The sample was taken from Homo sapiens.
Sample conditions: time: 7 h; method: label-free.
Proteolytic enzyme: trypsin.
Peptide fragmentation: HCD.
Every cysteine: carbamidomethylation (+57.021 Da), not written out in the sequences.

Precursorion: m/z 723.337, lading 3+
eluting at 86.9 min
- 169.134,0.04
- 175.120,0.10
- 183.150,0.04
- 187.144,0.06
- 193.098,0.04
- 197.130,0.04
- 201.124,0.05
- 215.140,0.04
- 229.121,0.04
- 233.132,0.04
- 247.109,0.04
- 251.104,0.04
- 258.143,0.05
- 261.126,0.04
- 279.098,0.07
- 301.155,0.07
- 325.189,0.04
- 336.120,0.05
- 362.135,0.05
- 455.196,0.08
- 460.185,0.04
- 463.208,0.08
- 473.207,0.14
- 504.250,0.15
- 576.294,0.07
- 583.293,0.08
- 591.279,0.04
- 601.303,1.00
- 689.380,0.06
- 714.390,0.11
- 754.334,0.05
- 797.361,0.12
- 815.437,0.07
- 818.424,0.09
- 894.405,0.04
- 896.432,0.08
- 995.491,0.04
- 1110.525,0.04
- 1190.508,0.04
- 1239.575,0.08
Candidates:
  AAGYDLYSAYDYTIPPMEK [90%]
Mods: none
Chemical formula: C100H142N20O32S
Intensity explained: 66%
Bonds covered: 6 of 18
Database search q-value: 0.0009
Protein: Deoxyuridine 5'-triphosphate nucleotidohydrolase, mitochondrial (DUT, P33316)
Residues: 133-151
Residues whose order the peaks leave open: A1-L6, Y7-D11, P16-K19
Peak labels:
- y5, 601.303
- y4, 504.250
- y6, 714.390
- internal PPME, 455.196
- y5-H2O, 583.293
- y10-NH3, 1239.575
- internal YD, 279.098
- y7, 815.437
- y5++, 301.155
- internal TI-CO, 187.144
- internal GYD, 336.120
- internal DL-CO, 201.124
- y2-H2O, 258.143
- b5-H2O, 460.185
- b11, 1190.508
- internal YS, 251.104
- b6, 591.279
- internal TI, 215.140
- b9-H2O, 894.405
- internal TI-H2O, 197.130
- internal DL, 229.121